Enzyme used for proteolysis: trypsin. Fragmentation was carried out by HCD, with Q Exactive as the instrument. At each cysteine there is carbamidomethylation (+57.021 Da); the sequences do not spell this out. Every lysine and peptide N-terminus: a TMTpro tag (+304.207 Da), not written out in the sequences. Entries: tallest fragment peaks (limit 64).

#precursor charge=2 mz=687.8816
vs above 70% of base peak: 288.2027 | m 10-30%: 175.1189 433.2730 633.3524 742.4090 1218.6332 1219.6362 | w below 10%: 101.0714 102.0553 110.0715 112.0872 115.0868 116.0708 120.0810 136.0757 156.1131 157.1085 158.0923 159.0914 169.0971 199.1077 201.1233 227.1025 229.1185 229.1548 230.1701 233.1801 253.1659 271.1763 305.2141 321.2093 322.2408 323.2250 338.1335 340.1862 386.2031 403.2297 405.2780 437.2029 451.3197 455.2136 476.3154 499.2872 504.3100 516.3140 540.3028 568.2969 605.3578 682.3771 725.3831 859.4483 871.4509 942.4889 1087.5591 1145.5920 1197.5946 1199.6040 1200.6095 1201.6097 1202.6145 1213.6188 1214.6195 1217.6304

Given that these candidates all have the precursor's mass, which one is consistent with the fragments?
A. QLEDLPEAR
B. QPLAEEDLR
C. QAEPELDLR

C
Matches among the b and y ions: 3 for A, 6 for B and 12 for C.

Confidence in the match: 99%
Fragment ions:
* 175.1189 = y1
* 288.2027 = y2
* 403.2297 = y3
* 516.3140 = y4
* 742.4090 = y6
* 871.4509 = y7
* 942.4889 = y8
* 433.2730 = b1
* 504.3100 = b2
* 633.3524 = b3
* 859.4483 = b5
* 1087.5591 = b7
* 157.1085 = y1-H2O
* 158.0923 = y1-NH3
* 271.1763 = y2-NH3
* 386.2031 = y3-NH3
* 499.2872 = y4-NH3
* 725.3831 = y6-NH3
* 405.2780 = a1
* 476.3154 = a2
* 605.3578 = a3
* 199.1077 = internal EP-CO
* 201.1233 = internal LD-CO
* 227.1025 = internal EP
* 229.1185 = internal LD
* 340.1862 = internal PEL
* 455.2136 = internal PELD
* 568.2969 = internal PELDL
* 101.0714 = imm. Q
* 102.0553 = imm. E
* 112.0872 = imm. R-NH3
* 305.2141 = intact tag